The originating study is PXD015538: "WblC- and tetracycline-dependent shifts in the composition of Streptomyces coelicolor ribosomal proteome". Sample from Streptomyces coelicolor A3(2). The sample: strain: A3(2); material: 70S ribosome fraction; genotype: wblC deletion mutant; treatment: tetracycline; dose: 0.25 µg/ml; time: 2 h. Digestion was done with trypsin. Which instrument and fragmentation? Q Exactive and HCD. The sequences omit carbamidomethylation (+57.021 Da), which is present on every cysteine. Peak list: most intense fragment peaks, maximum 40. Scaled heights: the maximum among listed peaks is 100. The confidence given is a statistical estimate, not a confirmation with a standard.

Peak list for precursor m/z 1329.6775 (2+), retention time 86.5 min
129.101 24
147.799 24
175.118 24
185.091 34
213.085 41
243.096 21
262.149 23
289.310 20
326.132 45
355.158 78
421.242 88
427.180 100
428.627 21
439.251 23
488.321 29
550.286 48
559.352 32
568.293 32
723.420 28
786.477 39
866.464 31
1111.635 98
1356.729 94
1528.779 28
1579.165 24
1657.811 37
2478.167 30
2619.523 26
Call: (-17.03)-QIITEFGTKEGDTGSPEVQVALLSR - 90%
Molecular formula: C116H188N30O41 | Monoisotopic mass: 2657.3548 Da | Mass error: -5.4 ppm | Explained intensity: 55% | Source protein: Small ribosomal subunit protein uS15 (rpsO, O86655) | Protein's organism: Streptomyces coelicolor | Observed mass: 2657.340 Da
Fragment matches: {"y1+": 175.118, "y2+": 262.149, "y4+": 488.321, "y5+": 559.352, "y7+": 786.477, "y10+": 1111.635, "y13+": 1356.729, "y15+": 1528.779, "y16+": 1657.811, "b4+": 439.251, "b5+": 568.293, "b4-H2O+": 421.242, "b5-H2O+": 550.286, "int SP": 185.091}